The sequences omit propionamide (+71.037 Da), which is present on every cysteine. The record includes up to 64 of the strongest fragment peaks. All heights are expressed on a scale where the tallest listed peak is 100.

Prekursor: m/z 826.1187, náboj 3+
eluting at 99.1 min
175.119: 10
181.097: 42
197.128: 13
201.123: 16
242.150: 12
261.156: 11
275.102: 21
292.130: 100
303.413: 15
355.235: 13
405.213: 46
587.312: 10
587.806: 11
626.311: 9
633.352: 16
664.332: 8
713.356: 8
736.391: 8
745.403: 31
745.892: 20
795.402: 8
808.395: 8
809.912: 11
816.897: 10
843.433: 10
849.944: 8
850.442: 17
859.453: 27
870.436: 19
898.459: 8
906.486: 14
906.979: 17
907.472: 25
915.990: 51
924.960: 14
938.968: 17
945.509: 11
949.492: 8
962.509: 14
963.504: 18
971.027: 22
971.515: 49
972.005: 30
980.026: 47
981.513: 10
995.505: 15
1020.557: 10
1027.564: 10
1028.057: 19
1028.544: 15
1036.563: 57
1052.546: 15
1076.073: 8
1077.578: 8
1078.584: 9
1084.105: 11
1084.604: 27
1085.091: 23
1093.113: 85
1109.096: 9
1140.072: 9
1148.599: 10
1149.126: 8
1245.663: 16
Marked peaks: none
Ranking: unidentified
Measured neutral mass: 2475.334 Da

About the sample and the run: Source organism: Homo sapiens. Conditions of this sample: material: anti-Flag immunoprecipitate from whole-cell lysate; extract: Flag affinity pull-down, SDS-PAGE gel bands. Digestion: trypsin. Peptides were fragmented with HCD and the spectra were recorded on Q Exactive HF.